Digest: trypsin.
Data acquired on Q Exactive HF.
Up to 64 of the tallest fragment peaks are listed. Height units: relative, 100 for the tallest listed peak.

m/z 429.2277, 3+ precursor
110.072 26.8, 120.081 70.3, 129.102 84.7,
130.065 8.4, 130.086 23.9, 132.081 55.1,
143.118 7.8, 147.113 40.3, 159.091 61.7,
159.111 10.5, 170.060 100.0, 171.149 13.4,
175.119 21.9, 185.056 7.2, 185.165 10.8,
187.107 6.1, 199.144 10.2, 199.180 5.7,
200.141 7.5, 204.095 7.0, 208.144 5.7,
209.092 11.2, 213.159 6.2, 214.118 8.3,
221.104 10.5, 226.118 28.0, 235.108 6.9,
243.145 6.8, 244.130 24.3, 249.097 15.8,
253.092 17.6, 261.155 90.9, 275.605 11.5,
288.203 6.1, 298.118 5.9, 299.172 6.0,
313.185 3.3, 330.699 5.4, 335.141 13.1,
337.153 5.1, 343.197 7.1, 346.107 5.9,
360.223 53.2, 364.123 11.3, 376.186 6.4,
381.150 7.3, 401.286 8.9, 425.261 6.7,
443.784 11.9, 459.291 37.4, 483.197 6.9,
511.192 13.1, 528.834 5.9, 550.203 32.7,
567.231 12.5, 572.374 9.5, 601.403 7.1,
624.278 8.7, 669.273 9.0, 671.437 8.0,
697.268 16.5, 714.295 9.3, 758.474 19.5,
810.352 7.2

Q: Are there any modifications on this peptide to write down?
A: Nope.

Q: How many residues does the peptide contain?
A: 10 amino acid residues.

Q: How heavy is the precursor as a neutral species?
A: Neutral mass = 3 × (m/z − 1.00728) = 1284.661 Da.

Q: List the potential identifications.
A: WQHDFLVVNK [99%]

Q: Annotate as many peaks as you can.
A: 147.113 = y1, 261.155 = y2, 360.223 = y3, 459.291 = y4, 572.374 = y5, 567.231 = b4, 714.295 = b5, 129.102 = y1-H2O, 130.086 = y1-NH3, 243.145 = y2-H2O, 244.130 = y2-NH3, 343.197 = y3-NH3, 298.118 = b2-NH3, 550.203 = b4-NH3, 275.605 = b4-NH3^2, 697.268 = b5-NH3, 810.352 = b6-NH3, 171.149 = int VV-CO, 185.165 = int LV-CO, 199.144 = int VV, 213.159 = int LV, 214.118 = int VN, 253.092 = int HD, 313.185 = int VVN, 376.186 = int DFL, 381.150 = int QHD, 110.072 = imm H, 120.081 = imm F, 159.091 = imm W

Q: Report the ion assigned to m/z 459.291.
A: m/z: 459.291 | Ion: y4 | Description: the last 4 residues (VVNK), charge 1+

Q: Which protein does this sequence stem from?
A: Puromycin-sensitive aminopeptidase (LOC100775476, A0A0R0K5H8), residues 853 to 862; it is shared, with other genes numbering 1.

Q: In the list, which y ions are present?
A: y1, y2, y3, y4 and y5.